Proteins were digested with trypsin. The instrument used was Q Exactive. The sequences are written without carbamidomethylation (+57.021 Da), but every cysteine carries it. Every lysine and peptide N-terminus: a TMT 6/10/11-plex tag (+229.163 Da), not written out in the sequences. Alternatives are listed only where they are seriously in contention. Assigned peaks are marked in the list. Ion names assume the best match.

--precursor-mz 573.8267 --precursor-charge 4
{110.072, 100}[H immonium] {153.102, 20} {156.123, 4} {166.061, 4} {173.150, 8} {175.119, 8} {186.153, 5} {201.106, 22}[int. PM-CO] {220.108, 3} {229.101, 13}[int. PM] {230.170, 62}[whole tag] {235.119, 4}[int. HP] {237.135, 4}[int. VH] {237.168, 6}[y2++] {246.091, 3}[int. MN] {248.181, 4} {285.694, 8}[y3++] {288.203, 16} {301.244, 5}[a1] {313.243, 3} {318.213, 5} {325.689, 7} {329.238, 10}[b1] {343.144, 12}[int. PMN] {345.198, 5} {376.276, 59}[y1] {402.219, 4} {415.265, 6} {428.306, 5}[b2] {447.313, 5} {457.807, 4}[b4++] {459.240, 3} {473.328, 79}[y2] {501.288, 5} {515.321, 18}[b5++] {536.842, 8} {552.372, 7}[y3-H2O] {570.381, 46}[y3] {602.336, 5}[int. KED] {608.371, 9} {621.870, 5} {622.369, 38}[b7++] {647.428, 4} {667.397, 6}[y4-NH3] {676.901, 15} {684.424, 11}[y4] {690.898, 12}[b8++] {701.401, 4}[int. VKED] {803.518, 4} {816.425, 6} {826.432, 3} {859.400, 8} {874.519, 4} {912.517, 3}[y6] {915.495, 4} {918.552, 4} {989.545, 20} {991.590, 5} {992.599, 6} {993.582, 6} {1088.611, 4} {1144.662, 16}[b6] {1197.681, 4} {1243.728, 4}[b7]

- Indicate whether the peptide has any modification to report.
  No, nothing to report.

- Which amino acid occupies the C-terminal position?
  Lysine, written K.

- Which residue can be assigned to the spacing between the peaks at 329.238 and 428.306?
  The peaks are 99.068 apart, matching valine (V) with residue mass 99.068.

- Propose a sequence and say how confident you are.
  VVKEDDVHPMNPPK
Posterior probability: 0.99
Next best: none in contention

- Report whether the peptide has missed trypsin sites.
  The missed-cleavage count is 1, with no cut after K3.

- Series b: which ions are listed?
  b1, b2, b4, b5, b6, b7 and b8.

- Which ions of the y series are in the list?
  y1, y2, y3, y4 and y6.